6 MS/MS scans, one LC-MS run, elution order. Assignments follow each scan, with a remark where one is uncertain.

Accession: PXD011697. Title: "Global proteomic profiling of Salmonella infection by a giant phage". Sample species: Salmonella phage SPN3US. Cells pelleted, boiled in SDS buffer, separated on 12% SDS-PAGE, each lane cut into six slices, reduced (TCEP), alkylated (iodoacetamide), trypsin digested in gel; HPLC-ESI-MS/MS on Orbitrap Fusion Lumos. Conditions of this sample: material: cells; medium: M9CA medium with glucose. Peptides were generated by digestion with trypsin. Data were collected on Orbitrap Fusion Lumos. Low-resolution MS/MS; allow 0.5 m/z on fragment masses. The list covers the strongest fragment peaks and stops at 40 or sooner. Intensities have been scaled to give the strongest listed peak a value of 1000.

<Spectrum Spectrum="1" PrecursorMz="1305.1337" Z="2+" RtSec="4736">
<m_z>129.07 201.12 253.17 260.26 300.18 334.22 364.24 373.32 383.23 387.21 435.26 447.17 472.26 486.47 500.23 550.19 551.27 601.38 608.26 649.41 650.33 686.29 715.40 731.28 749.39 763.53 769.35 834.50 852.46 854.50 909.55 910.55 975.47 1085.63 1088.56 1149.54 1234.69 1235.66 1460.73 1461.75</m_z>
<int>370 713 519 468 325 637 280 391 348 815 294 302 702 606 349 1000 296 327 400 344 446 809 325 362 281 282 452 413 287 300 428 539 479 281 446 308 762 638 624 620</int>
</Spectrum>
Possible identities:
  AEEGIWM[Oxidation]TDVPEPEVGHNDLLIK with an M+1 precursor (confident, 99%)
Fragment ions: {"y2": 260.26, "y3": 373.32, "y4": 486.47, "y5": 601.38, "y6": 715.40, "y7": 852.46, "y8": 909.55, "y11": 1234.69, "y13": 1460.73, "b2": 201.12, "b4": 387.21, "b5": 500.23, "b6": 686.29, "y1-H2O": 129.07, "a5": 472.26, "y11 13C": 1235.66, "y13 13C": 1461.75}

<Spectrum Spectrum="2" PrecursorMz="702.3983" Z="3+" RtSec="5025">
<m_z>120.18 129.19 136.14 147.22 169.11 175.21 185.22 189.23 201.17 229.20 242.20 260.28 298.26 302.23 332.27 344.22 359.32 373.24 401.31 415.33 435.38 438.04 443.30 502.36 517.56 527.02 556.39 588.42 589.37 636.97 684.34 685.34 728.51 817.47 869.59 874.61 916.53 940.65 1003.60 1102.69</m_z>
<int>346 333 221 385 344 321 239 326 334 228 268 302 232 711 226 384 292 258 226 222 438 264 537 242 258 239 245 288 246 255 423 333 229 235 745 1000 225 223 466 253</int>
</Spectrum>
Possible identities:
  SRPYLFSNSLAPAIVAASIK (possible, 45%)
  none of these (possible, 55%)
Fragment ions: {"y1": 147.22, "y2": 260.28, "y6": 588.42, "y9": 869.59, "y9^2": 435.38, "y10": 940.65, "b9^2": 527.02, "y1-H2O": 129.19, "y2-H2O": 242.20, "y4-NH3": 401.31, "F immonium": 120.18, "Y immonium": 136.14}

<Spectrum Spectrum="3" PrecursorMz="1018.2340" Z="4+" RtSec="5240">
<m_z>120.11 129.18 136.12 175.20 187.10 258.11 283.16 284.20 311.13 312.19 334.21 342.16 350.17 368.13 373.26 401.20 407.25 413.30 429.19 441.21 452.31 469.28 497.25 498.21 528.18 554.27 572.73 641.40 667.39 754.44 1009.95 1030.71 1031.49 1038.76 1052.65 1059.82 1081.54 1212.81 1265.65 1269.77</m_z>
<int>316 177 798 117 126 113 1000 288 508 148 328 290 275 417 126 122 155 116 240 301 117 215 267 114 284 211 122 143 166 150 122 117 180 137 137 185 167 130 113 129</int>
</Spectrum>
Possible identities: no peptide assigned

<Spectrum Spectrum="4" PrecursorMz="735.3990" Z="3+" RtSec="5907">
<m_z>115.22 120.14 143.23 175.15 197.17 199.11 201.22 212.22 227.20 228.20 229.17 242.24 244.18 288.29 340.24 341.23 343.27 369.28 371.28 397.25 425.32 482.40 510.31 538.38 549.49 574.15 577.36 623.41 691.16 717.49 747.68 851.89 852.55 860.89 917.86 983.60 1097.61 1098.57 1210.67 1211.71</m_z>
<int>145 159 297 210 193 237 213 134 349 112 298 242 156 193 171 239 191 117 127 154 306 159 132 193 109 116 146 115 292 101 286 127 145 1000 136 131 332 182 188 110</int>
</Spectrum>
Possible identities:
  AAVENPELGLINNW[Dioxidation]LLHIR (probable, 85%)
  none of these (unlikely, 15%)
Fragment ions: {"y1": 175.15, "y2": 288.29, "y3": 425.32, "y4": 538.38, "y7": 983.60, "y8": 1097.61, "y8^2": 549.49, "y9": 1210.67, "y11^2": 691.16, "y12^2": 747.68, "y14^2": 860.89, "y14^3": 574.15, "y15^2": 917.86, "b2": 143.23, "b3": 242.24, "b4": 371.28, "y6-NH3": 852.55, "a2": 115.22, "a4": 343.27, "y8 13C": 1098.57, "y9 13C": 1211.71}

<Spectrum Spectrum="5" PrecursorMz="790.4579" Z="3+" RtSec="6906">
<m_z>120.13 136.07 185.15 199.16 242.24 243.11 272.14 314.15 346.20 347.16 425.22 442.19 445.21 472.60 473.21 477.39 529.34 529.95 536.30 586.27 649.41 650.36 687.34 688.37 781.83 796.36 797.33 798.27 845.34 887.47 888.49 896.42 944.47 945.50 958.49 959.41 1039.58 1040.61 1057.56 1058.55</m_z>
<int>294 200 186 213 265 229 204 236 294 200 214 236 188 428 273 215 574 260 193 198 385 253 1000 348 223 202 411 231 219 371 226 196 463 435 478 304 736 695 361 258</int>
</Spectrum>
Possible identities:
  LPAHMVPVVLLQLASLPLSAN[Deamidated]GK (likely, 75%)
  none of these (unlikely, 25%)
Fragment ions: {"y7": 687.34, "y9": 887.47, "y10": 958.49, "y11^2": 536.30, "b6": 649.41, "b8": 845.34, "b9": 944.47, "b9^2": 473.21, "b10": 1057.56, "b10^2": 529.34, "b11^2": 586.27, "b10-H2O": 1039.58, "y7 13C": 688.37, "y9 13C": 888.49, "y10 13C": 959.41, "b10 13C": 1058.55}

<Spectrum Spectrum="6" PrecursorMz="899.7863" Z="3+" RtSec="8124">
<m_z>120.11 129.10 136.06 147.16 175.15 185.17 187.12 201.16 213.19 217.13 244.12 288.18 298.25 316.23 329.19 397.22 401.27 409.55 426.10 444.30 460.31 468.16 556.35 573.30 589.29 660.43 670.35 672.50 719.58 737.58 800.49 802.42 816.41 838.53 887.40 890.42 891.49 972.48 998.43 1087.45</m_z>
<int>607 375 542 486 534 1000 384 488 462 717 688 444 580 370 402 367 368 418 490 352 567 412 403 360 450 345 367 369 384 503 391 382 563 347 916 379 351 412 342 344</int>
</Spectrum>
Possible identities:
  DKFAQFTSLQSDLEN[Deamidated]GVNLEATIR (probable, 95%)
Fragment ions: {"y1": 175.15, "y2": 288.18, "y4": 460.31, "y5": 589.29, "y7": 816.41, "y9": 972.48, "y10": 1087.45, "y16^2": 887.40, "b2": 244.12, "b7": 838.53, "b18^2": 998.43, "F immonium": 120.11}